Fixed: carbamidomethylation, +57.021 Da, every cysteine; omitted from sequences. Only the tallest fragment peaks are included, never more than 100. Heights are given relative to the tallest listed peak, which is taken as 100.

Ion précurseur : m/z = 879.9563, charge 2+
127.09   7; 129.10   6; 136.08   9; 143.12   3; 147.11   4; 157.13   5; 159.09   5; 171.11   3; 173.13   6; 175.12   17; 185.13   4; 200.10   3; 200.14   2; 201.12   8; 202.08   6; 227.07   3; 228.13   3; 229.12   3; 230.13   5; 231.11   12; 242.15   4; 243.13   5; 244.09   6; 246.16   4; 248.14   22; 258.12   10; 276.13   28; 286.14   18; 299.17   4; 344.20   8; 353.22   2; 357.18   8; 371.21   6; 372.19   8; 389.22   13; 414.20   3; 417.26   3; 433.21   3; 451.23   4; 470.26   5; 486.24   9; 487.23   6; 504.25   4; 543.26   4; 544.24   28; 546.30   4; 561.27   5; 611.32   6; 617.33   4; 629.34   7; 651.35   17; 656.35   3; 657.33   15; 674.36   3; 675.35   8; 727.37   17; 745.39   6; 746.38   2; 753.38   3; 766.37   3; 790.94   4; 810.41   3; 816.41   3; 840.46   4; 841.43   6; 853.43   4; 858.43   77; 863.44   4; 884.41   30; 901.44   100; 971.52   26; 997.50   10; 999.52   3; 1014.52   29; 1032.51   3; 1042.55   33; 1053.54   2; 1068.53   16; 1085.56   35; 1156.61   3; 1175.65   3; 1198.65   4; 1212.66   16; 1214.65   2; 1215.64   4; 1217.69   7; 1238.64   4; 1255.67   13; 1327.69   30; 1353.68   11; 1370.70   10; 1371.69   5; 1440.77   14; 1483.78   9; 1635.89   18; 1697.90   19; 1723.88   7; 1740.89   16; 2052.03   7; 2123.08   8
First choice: [Carbamyl]-LMTDGILLAEIQQDR
Estimated confidence: 55%
Alternatives: [Carbamyl]-LMTDGILALEIQQDR (confidence 30%)
Measured neutral mass: 1757.898 Da
Identified fragments (first sequence): 129.10: a1, 175.12: y1, 371.21: b3-18, 372.19: b3-17, 389.22: b3, 486.24: b4-18, 504.25: b4, 544.24: b5-17, 546.30: y4, 561.27: b5, 656.35: b6-18, 657.33: b6-17, 674.36: b6, 727.37: y13-18(2+), 841.43: y7-18, 971.52: b9, 1068.53: y9-17, 1085.56: y9, 1198.65: y10, 1238.64: y11-17, 1255.67: y11, 1353.68: y12-17, 1370.70: y12, 1371.69: y12 iso1

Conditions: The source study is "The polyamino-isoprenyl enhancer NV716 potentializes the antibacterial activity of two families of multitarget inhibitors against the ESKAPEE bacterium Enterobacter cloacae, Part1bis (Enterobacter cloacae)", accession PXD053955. Organism of origin: Enterobacter cloacae. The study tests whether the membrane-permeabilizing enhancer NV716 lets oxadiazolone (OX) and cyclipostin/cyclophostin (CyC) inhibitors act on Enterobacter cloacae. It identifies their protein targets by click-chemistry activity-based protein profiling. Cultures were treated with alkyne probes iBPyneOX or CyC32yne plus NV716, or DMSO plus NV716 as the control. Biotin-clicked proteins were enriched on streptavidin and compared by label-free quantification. Conditions of this sample: strain: ATCC 23355; material: cell lysate; extract: streptavidin enrichment of click-labelled proteins. Digest: trypsin. The instrument used was Q Exactive Plus. Low-resolution MS/MS; allow 0.5 m/z on fragment masses.